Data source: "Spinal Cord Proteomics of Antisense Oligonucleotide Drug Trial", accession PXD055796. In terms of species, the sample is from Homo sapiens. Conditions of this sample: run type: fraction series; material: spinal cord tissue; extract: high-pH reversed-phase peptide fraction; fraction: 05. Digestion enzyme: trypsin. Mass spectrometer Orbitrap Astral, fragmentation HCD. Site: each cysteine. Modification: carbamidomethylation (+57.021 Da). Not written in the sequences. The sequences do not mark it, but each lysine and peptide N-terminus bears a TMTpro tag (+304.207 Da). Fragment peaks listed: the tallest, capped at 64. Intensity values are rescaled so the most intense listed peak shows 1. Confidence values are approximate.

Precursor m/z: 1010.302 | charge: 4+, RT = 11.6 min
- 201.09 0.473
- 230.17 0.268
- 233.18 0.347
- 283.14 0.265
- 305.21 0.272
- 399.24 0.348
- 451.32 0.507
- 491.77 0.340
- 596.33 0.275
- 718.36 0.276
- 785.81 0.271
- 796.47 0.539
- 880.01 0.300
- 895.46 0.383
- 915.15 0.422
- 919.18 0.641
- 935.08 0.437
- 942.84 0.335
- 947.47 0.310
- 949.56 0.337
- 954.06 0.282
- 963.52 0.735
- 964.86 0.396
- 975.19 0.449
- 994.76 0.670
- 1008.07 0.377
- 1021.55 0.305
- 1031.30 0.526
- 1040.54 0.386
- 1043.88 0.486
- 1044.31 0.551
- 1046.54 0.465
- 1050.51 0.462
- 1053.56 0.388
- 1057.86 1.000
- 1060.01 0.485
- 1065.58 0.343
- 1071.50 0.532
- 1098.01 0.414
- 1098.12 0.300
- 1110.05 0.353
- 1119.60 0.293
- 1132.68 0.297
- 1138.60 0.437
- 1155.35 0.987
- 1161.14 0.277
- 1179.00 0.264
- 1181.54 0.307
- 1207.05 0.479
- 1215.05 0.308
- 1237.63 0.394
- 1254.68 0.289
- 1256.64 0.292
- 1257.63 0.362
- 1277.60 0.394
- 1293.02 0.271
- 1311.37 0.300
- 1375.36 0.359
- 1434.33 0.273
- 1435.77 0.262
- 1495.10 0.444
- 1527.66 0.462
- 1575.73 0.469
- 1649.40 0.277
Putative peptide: no confident match
Observed mass: 4037.179 Da